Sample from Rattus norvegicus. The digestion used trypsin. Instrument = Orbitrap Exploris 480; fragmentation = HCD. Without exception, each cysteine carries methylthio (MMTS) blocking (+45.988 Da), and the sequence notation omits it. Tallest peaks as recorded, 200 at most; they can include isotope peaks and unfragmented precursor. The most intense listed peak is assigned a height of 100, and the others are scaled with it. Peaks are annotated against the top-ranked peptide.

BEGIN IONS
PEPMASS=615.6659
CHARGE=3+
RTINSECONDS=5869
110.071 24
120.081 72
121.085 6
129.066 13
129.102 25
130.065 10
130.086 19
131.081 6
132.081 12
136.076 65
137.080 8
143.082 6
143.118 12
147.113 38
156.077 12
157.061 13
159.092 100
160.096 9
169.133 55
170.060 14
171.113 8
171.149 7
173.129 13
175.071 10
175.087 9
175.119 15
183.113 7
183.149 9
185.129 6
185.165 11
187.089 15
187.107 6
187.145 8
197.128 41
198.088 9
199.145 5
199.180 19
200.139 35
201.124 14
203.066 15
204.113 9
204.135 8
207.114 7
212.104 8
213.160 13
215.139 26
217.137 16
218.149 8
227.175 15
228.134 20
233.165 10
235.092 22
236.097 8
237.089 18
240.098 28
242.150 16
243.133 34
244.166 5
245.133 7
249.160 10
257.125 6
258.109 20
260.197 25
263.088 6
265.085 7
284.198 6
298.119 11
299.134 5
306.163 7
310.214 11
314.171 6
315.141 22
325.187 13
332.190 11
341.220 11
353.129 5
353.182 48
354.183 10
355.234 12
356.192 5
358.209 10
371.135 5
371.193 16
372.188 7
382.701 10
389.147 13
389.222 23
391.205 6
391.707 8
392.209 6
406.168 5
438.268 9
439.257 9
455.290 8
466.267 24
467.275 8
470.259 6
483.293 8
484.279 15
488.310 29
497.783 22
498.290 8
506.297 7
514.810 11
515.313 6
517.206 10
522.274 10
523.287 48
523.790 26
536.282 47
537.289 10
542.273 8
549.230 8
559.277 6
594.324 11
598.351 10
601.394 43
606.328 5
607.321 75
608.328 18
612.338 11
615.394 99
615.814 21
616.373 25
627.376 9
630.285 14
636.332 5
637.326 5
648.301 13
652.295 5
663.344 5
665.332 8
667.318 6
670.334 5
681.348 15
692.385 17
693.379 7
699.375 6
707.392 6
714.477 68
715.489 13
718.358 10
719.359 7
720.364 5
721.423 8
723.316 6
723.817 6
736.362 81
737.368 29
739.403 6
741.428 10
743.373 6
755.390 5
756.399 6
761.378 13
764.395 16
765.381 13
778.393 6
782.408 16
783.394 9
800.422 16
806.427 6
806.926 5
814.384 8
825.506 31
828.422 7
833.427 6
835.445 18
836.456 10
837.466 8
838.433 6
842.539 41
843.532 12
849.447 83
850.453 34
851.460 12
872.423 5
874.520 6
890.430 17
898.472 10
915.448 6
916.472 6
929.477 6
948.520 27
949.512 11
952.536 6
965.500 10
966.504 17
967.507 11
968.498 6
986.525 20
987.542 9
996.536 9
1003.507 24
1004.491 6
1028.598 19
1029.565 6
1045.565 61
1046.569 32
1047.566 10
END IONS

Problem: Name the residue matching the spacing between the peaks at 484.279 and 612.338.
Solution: Observed difference: 128.059. Matching residue: glutamine (Q). Residue mass: 128.059.

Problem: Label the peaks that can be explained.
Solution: 120.081 immonium F | 121.085 immonium F M+1 | 129.102 y1-H2O | 130.086 y1-NH3 | 147.113 y1 | 200.139 y2-H2O | 201.124 y2-NH3 | 218.149 y2 | 240.098 b2-H2O | 258.109 b2 | 310.214 internal PVL | 314.171 internal LEA | 332.190 y3 | 353.182 b3-H2O | 354.183 b3-H2O M+1 | 355.234 internal QLL | 371.193 b3 | 372.188 y4-NH3 | 389.222 y4 | 439.257 internal PVLE | 466.267 b4-H2O | 483.293 internal QLLQ | 484.279 b4 | 523.287 y10++ | 523.790 y10++ M+1 | 536.282 y5 | 537.289 y5 M+1 | 594.324 b5-H2O | 607.321 y6 | 608.328 y6 M+1 | 612.338 b5 | 681.348 y13++ | 699.375 b6 | 718.358 y7-H2O | 719.359 y7-H2O M+1 | 720.364 y7-H2O M+2 | 736.362 y7 | 737.368 y7 M+1 | 782.408 b7-H2O | 783.394 b7-NH3 | 800.422 b7 | 849.447 y8 | 850.453 y8 M+1 | 851.460 y8 M+2 | 948.520 y9 | 996.536 b9 | 1045.565 y10 | 1046.569 y10 M+1 | 1047.566 y10 M+2

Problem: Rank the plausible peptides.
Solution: EQLLQSTPVLEAFGNAK
Probability correct: 99%
Probable co-eluting peptide: SDWQLIVELK/2 at m/z 615.85, with 203.066 b2 | 260.197 y2 | 389.147 b3 | 488.310 y4 | 517.206 b4 | 601.394 y5 | 630.285 b5 | 714.477 y6 | 743.373 b6 | 842.539 y7